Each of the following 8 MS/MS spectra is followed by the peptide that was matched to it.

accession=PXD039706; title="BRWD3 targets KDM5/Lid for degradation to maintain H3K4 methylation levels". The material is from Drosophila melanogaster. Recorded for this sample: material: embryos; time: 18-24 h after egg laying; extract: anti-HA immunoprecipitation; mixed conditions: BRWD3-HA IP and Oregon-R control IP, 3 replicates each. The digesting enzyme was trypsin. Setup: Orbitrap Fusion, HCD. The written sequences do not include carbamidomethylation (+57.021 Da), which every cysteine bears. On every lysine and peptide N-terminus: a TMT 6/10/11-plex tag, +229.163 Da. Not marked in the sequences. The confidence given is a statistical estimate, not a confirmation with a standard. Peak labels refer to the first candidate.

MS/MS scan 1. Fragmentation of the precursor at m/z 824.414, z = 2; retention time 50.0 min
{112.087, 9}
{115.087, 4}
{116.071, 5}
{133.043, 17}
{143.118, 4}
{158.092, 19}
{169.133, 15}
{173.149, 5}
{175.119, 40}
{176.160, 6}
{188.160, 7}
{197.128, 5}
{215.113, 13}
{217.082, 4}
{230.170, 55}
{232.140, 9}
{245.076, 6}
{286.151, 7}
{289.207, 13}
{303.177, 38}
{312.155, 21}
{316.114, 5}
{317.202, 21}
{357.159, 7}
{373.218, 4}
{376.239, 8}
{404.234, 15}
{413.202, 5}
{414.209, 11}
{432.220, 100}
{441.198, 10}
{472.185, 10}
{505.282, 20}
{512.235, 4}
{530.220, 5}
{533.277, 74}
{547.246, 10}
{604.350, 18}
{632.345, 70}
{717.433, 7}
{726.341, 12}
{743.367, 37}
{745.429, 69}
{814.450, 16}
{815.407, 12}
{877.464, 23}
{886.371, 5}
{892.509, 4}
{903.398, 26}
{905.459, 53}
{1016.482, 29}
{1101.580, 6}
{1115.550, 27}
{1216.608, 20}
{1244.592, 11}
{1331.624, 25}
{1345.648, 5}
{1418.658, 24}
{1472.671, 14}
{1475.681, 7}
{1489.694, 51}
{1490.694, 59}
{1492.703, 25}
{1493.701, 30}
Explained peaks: 175.119: y1 +R, 232.140: y2 +G, 303.177: y3 +A, 432.220: y4 +E, 547.246: y5 +D, 743.367: y7 +PV, 903.398: y8 +C, 1016.482: y9 +L, 1115.550: y10 +V, 1244.592: y11 +E, 1331.624: y12 +S, 317.202: b1 +S, 404.234: b2 +S, 533.277: b3 +E, 632.345: b4 +V, 745.429: b5 +L, 905.459: b6 +C, 1101.580: b8 +PV, 1216.608: b9 +D, 1345.648: b10 +E, 158.092: y1-NH3, 215.113: y2-NH3, 286.151: y3-NH3, 414.209: y4-H2O, 530.220: y5-NH3, 726.341: y7-NH3, 886.371: y8-NH3, 289.207: a1, 376.239: a2, 505.282: a3, 604.350: a4, 717.433: a5, 877.464: a6, 815.407: precursor-H2O²⁺, 169.133: internal PV-CO, 197.128: internal PV, 217.082: internal SE, 245.076: internal DE, 312.155: internal PVD, 316.114: internal DEA, 357.159: internal CPV, 441.198: internal PVDE, 472.185: internal CPVD, 512.235: internal PVDEA, 112.087: Imm-R-NH3, 133.043: Imm-C(cam), 230.170: whole tag
Peptide call: SSEVLCPVDEAGR (0.99)
Chemical formula: C65[13C]4H115N18[15N]O25S
Calculated mass: 1646.8137 Da
Source protein: Isoleucine--tRNA ligase, cytoplasmic (IleRS, Q8MSW0)
Order not fixed by the main ion series: P7-V8

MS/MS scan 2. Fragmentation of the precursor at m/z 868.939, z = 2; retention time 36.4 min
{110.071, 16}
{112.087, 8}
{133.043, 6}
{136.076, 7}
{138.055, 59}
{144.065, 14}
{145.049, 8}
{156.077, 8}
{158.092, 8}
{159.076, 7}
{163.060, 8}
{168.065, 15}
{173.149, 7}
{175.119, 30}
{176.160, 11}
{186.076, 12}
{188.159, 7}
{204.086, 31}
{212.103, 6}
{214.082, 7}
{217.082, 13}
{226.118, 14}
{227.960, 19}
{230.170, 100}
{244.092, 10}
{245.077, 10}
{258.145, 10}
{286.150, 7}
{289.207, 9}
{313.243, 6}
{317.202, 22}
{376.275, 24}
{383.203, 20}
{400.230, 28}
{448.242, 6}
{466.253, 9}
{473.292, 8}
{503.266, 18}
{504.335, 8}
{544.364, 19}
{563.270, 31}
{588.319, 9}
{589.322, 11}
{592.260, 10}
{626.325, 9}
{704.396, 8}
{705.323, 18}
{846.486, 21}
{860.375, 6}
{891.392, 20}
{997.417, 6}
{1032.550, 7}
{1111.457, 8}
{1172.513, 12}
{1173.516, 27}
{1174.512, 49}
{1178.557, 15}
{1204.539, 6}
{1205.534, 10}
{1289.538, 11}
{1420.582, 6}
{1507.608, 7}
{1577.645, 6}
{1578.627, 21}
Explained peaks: 376.275: y1 +K, 504.335: y2 +Q, 846.486: y6, 1032.550: y8 +GE, 503.266: b3 +GTD, 705.323: b5 +SD, 891.392: b7 +GE, 230.170: whole tag
Peptide call: GTDSDGEPSSAQK (0.90)
Chemical formula: C65[13C]8H119N17[15N]2O29
Calculated mass: 1735.8630 Da
Source protein: LD40944p (anon-WO0140519.201, Q7K4G8)
Order not fixed by the main ion series: G1-D3, S4-D5, G6-E7, P8-A11

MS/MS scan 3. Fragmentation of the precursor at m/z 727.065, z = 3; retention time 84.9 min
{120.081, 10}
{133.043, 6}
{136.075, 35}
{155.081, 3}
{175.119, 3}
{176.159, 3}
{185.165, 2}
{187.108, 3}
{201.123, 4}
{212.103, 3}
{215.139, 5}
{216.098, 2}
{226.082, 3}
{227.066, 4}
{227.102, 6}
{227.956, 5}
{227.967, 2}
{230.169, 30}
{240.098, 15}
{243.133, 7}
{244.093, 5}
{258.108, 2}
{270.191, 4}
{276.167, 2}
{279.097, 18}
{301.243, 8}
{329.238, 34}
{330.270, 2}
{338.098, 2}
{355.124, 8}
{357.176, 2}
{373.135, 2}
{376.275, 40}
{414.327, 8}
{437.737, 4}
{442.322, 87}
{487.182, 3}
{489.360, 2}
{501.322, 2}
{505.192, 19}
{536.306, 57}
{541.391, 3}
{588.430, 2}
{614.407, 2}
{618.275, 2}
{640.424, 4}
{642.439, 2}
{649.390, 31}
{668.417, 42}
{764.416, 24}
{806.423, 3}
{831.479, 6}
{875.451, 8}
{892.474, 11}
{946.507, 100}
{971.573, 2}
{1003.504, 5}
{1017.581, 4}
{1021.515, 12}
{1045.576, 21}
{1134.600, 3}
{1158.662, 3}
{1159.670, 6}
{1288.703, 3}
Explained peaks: 376.275: y1 +K, 536.306: y2 +C, 649.390: y3 +L, 764.416: y4 +D, 892.474: y5 +Q, 1021.515: y6 +E, 1134.600: y7 +I, 329.238: b1 +V, 442.322: b2 +I, 668.417: b4 +PE, 831.479: b5 +Y, 946.507: b6 +D, 1045.576: b7 +V, 1158.662: b8 +I, 875.451: y5-NH3, 437.737: y5-H2O²⁺, 1003.504: y6-H2O, 301.243: a1, 414.327: a2, 640.424: a4, 1017.581: a7, 215.139: internal IE-CO, 216.098: internal QD-CO, 227.102: internal PE, 240.098: internal EQ-H2O, 243.133: internal IE, 244.093: internal QD, 258.108: internal EQ, 279.097: internal YD, 355.124: internal EQD-H2O, 357.176: internal QDL, 373.135: internal EQD, 505.192: internal PEYD, 133.043: Imm-C(cam), 136.075: Imm-Y, 230.169: whole tag
Peptide call: VIPEYDVIEQDLCK (0.99)
Chemical formula: C92[13C]8H161N19[15N]2O30S
Calculated mass: 2178.1648 Da
Source protein: Terminal uridylyltransferase Tailor (Tailor, Q9VI58)
Order not fixed by the main ion series: P3-E4

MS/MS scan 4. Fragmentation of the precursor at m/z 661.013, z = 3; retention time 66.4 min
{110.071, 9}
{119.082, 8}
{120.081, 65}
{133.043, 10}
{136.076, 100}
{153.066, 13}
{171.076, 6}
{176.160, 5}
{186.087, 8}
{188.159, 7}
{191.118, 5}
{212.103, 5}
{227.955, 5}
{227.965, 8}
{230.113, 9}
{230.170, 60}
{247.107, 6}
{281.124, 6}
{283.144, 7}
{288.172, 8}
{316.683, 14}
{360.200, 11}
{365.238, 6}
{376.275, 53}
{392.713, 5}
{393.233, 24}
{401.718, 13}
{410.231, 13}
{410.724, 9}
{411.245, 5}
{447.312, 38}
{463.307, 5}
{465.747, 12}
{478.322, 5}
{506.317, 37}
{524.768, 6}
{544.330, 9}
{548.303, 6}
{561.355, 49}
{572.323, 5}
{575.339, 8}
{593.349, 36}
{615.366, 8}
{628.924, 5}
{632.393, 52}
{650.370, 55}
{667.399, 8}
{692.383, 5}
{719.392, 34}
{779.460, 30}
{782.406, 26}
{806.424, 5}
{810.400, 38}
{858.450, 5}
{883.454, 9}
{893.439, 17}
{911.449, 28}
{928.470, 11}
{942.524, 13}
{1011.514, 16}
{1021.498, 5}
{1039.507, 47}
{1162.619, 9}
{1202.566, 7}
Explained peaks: 376.275: y1 +K, 447.312: y2 +A, 561.355: y3 +N, 632.393: y4 +A, 779.460: y5 +F, 942.524: y6 +Y, 393.233: b1 +Y, 506.317: b2 +L, 593.349: b3 +S, 650.370: b4 +G, 810.400: b5 +C, 911.449: b6 +T, 1039.507: b7 +Q, 1202.566: b8 +Y, 544.330: y3-NH3, 615.366: y4-NH3, 575.339: b3-H2O, 893.439: b6-H2O, 1021.498: b7-H2O, 365.238: a1, 478.322: a2, 782.406: a5, 883.454: a6, 1011.514: a7, 186.087: internal AN, 212.103: internal TQ-H2O, 230.113: internal TQ, 120.081: Imm-F, 133.043: Imm-C(cam), 136.076: Imm-Y, 230.170: whole tag
Peptide call: YLSGCTQYFANAK (0.99)
Chemical formula: C84[13C]8H139N19[15N]2O25S
Calculated mass: 1980.0181 Da
Source protein: Myosin heavy chain 95F (jar, Q01989)
Order not fixed by the main ion series: none

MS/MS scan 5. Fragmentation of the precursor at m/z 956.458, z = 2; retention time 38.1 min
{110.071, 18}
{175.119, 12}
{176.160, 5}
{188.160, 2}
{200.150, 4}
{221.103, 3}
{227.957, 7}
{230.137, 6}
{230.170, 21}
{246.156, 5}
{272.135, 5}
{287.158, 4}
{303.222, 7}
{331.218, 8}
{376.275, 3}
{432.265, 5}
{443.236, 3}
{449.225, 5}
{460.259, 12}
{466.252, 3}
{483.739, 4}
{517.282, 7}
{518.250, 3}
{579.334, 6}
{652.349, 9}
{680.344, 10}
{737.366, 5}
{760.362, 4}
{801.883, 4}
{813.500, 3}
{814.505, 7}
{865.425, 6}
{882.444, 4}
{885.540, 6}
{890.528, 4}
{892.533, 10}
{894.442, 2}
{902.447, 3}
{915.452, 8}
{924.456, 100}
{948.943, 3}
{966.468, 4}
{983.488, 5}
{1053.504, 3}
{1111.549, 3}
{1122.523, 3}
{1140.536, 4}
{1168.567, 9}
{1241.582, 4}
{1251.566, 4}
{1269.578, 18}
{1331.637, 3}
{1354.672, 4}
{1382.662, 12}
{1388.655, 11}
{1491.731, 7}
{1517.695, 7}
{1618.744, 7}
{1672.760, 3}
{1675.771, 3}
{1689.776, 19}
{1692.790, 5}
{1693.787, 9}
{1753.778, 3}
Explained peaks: 175.119: y1 +R, 246.156: y2 +A, 331.218: b1 +T, 460.259: b2 +E, 517.282: b3 +G, 680.344: b4 +Y, 737.366: b5 +G, 865.425: b6 +Q, 966.468: b7 +T, 1053.504: b8 +S, 1140.536: b9 +S, 1269.578: b10 +E, 1382.662: b11 +I, 760.362: b12²⁺ +H, 466.252: y4-CH4SO, 579.334: y5-CH4SO, 882.444: y8-CH4SO, 983.488: y9-CH4SO, 1111.549: y10-CH4SO, 1168.567: y11-CH4SO, 1331.637: y12-CH4SO, 1388.655: y13-CH4SO, 1517.695: y14-CH4SO, 1122.523: b9-H2O, 1251.566: b10-H2O, 303.222: a1, 432.265: a2, 652.349: a4, 1241.582: a10, 1354.672: a11, 924.456: precursor-CH4SO²⁺, 110.071: Imm-H, 230.170: whole tag
Peptide call: TEGYGQTSSEIHM(+15.99)AR (0.99)
Chemical formula: C76[13C]4H127N22[15N]O29S
Calculated mass: 1910.8995 Da
Order not fixed by the main ion series: none

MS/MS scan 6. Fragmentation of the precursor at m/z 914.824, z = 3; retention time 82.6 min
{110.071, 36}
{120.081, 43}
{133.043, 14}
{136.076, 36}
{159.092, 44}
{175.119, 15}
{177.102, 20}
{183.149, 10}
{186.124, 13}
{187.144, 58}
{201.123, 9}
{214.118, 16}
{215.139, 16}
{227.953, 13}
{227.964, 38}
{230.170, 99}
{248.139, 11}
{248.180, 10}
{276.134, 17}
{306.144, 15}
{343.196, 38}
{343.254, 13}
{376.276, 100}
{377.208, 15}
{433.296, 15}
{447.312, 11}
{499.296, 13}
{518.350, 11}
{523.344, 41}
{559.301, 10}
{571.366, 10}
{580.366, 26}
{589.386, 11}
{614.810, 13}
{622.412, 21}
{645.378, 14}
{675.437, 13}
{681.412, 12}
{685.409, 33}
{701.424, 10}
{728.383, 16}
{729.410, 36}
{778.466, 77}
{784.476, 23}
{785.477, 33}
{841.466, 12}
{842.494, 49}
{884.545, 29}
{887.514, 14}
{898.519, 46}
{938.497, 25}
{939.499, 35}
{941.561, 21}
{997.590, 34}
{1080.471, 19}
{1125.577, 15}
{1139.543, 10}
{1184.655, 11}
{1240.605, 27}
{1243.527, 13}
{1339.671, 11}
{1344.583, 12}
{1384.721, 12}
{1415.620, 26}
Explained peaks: 376.276: y1 +K, 523.344: y2 +F, 622.412: y3 +V, 785.477: y4 +Y, 884.545: y5 +V, 559.301: b3 +NNT, 729.410: b5 +GL, 842.494: b6 +L, 941.561: b7 +V, 1184.655: b9 +EN, 1384.721: b11 +AE, 120.081: Imm-F, 136.076: Imm-Y, 230.170: whole tag
Peptide call: NNTGLLVENAEM(+15.99)NNVVYVFK (0.99)
Chemical formula: C116[13C]8H198N28[15N]2O37S
Calculated mass: 2741.4464 Da
Source protein: Adenylyl cyclase-associated protein (capt, Q9VPX6)
Order not fixed by the main ion series: N1-T3, G4-L5, E8-N9, A10-E11, M12-V15

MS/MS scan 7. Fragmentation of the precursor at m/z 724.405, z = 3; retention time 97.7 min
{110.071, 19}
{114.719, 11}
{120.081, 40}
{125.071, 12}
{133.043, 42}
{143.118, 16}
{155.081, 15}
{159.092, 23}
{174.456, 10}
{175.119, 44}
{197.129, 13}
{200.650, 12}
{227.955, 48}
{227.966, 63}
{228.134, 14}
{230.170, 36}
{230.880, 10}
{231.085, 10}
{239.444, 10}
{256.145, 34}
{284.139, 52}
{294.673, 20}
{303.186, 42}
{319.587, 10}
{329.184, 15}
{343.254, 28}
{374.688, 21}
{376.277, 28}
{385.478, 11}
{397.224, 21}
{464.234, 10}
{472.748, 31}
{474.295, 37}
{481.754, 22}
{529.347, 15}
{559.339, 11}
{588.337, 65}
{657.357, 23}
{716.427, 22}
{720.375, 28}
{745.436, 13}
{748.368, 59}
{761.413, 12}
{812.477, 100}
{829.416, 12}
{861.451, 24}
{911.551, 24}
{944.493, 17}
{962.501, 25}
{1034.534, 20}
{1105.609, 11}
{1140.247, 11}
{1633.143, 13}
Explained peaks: 175.119: y1 +R, 529.347: y4 +LLQ, 812.477: y6 +PW, 911.551: y7 +V, 343.254: b1 +L, 474.295: b2 +M, 588.337: b3 +N, 748.368: b4 +C, 861.451: b5 +L, 962.501: b6 +T, 944.493: b6-H2O, 720.375: a4, 397.224: internal PWL, 133.043: Imm-C(cam), 159.092: Imm-W, 230.170: whole tag
Peptide call: LMNCLTAVQVPWLLQR (0.99)
Chemical formula: C95[13C]4H164N25[15N]O24S2
Calculated mass: 2170.1958 Da
Order not fixed by the main ion series: A7-Q9, P11-W12, L13-Q15

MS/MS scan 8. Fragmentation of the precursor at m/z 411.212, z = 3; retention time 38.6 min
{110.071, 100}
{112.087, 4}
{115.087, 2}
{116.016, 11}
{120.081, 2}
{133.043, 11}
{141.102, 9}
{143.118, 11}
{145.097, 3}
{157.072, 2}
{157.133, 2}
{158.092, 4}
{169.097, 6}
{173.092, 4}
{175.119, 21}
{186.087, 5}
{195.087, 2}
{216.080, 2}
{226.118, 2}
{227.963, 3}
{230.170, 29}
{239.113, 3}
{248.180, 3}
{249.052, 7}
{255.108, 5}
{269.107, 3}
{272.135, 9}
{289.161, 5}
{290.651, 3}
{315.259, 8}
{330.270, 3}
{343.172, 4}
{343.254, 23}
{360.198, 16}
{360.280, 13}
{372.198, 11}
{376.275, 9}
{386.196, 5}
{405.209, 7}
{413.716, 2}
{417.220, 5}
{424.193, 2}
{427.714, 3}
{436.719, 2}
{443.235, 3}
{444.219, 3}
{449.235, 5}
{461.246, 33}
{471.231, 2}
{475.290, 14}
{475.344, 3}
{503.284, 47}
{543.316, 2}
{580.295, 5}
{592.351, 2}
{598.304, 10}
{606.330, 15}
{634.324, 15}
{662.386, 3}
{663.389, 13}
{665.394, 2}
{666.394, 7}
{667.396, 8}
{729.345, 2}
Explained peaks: 175.119: y1 +R, 289.161: y2 +N, 360.198: y3 +A, 461.246: y4 +T, 598.304: y5 +H, 729.345: y6 +M, 343.254: b1 +L, 503.284: b2 +C, 634.324: b3 +M, 386.196: b4²⁺ +H, 436.719: b5²⁺ +T, 158.092: y1-NH3, 272.135: y2-NH3, 343.172: y3-NH3, 443.235: y4-H2O, 444.219: y4-NH3, 580.295: y5-H2O, 290.651: y5-H2O²⁺, 427.714: b5-H2O²⁺, 315.259: a1, 475.290: a2, 606.330: a3, 405.209: precursor-H2O³⁺, 145.097: internal TA-CO, 173.092: internal TA, 186.087: internal AN, 239.113: internal HT, 269.107: internal MH, 424.193: internal HTAN, 110.071: Imm-H, 112.087: Imm-R-NH3, 133.043: Imm-C(cam), 230.170: whole tag
Peptide call: LCMHTANR (0.99)
Chemical formula: C47[13C]4H87N16[15N]O14S2
Calculated mass: 1230.6164 Da
Source protein: acetyl-CoA C-acyltransferase (Mtpbeta, O77466)
Order not fixed by the main ion series: none